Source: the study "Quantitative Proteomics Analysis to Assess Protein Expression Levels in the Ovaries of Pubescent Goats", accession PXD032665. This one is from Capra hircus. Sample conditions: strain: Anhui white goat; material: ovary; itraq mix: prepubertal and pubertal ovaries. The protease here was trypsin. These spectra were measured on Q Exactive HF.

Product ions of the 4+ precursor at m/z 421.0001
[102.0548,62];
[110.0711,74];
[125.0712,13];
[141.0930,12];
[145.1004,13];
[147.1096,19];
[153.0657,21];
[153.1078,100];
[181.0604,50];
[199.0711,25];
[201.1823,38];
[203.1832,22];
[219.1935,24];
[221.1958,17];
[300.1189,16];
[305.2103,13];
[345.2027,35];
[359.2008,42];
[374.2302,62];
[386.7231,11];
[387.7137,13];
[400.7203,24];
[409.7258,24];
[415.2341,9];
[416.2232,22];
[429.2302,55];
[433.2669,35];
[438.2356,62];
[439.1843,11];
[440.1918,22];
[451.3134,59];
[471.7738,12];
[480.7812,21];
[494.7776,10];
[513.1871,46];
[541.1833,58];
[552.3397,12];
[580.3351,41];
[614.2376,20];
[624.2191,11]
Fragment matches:
mz,ion
102.0548,imm. E
110.0711,imm. H
305.2103,tag ion
359.2008,b(3)++
400.7203,b(4)-H2O++
409.7258,b(4)++
429.2302,b(5)-H2O++
433.2669,b(1)
438.2356,b(5)++
451.3134,y(1)
494.7776,b(6)++
552.3397,a(2)
580.3351,b(2)
Rank 1: (itraq8)-QFHTGIEIK(itraq8) (secure, 99%)
PTMs: an iTRAQ 8-plex tag on the N-terminus and an iTRAQ 8-plex tag on K9 | Calculated mass: 1679.9820 Da | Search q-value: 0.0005 | Observed mass: 1679.971 Da